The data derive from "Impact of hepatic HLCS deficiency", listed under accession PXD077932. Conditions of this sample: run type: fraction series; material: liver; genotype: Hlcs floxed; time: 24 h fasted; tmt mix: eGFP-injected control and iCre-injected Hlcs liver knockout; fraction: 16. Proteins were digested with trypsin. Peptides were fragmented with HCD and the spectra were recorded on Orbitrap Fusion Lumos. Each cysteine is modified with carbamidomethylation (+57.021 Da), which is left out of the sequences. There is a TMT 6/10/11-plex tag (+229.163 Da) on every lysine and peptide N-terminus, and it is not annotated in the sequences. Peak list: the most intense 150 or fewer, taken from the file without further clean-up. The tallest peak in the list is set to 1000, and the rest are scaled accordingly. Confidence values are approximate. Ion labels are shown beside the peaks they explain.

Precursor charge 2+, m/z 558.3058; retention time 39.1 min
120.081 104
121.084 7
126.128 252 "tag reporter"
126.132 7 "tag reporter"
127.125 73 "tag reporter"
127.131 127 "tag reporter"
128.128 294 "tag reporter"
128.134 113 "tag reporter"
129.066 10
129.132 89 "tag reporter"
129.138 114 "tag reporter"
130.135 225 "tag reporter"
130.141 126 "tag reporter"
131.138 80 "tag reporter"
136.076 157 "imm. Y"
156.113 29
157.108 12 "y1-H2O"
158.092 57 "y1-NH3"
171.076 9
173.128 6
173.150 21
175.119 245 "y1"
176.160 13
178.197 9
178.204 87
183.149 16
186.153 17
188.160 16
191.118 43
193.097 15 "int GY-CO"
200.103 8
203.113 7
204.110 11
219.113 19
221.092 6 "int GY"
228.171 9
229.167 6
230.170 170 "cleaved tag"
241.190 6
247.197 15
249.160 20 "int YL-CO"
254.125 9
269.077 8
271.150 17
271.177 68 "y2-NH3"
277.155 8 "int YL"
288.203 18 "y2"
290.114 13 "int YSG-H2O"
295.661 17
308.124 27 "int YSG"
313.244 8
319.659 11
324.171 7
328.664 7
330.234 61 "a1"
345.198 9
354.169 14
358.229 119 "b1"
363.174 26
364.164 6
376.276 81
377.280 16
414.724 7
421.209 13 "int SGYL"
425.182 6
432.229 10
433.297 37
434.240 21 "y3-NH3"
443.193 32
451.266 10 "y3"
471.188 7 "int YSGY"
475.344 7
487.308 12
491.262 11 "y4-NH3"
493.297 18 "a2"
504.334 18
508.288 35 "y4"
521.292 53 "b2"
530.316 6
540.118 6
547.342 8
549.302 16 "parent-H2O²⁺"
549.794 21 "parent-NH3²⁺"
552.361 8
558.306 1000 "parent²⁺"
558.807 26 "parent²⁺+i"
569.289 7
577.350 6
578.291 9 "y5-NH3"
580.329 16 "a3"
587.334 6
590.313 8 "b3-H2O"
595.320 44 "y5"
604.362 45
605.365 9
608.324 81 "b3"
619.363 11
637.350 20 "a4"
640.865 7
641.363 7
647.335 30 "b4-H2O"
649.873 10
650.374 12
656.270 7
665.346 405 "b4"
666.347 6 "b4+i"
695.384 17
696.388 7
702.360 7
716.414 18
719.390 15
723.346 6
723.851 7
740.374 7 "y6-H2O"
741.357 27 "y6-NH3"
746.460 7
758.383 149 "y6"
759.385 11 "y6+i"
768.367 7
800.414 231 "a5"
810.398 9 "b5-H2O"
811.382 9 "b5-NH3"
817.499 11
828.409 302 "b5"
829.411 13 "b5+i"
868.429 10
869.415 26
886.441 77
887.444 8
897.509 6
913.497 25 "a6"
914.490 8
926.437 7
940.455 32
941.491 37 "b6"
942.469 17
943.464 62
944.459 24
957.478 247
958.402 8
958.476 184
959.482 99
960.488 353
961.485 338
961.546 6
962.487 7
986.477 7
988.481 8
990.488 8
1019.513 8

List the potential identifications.
QYSGYLR
Reliability: 0.99

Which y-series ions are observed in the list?
y1, y2, y3, y4, y5 and y6.

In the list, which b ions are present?
b1, b2, b3, b4, b5 and b6.

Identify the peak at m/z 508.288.
What appears at m/z 508.288 is y4, namely the last 4 residues (GYLR), charge 1+.